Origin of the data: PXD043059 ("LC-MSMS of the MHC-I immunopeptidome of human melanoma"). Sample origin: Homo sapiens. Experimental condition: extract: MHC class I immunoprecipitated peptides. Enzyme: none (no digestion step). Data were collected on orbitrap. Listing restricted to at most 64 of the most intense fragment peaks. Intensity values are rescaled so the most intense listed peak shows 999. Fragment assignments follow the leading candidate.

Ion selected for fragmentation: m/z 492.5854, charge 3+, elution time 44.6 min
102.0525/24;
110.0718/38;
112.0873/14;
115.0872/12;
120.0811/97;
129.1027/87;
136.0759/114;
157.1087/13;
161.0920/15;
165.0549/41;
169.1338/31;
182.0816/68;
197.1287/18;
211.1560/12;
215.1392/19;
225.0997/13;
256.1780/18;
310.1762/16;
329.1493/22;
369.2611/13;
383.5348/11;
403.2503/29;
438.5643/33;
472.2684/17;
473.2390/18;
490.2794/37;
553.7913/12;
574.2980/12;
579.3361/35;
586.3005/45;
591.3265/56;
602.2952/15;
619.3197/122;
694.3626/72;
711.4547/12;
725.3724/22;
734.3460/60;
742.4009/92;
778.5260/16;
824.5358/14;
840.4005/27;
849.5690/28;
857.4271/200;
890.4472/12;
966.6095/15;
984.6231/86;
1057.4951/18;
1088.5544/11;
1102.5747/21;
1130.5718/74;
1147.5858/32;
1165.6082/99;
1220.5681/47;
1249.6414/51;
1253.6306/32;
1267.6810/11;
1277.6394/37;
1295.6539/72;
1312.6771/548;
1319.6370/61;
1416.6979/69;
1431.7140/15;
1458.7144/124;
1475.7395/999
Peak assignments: y1 +Y (182.0816), y2 +F (329.1493), y4 +TR (586.3005), y5 +R (742.4009), y6 +D (857.4271), y9 +FSE (1220.5681), y10 +V (1319.6370), b2 +RV (256.1780), b3 +F (403.2503), b4 +S (490.2794), b5 +E (619.3197), b6 +D (734.3460), b7 +R (890.4472), b9 +TR (1147.5858), b9²⁺ (574.2980), y5-NH3 (725.3724), y6-NH3 (840.4005), b2-NH3²⁺ (120.0811), b4-H2O (472.2684), b5-NH3 (602.2952), b9-NH3 (1130.5718), b10-NH3 (1277.6394), a5 (591.3265), parent (1475.7395), imm. R-NH3 (112.0873), imm. Y (136.0759)
Proposed peptide: RVFSEDRTRFY
Est. probability: 0.99
Alternative assignments: none close
Modifications: none
Calculated monoisotopic mass: 1474.7317 Da
Mass error: +1.8 ppm
Cleavages seen: 9 of 10
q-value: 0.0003
Protein: RAC-gamma serine/threonine-protein kinase (AKT3, Q9Y243)
Protein positions: 241-251
Protein's organism: Homo sapiens
Observed mass: 1474.734 Da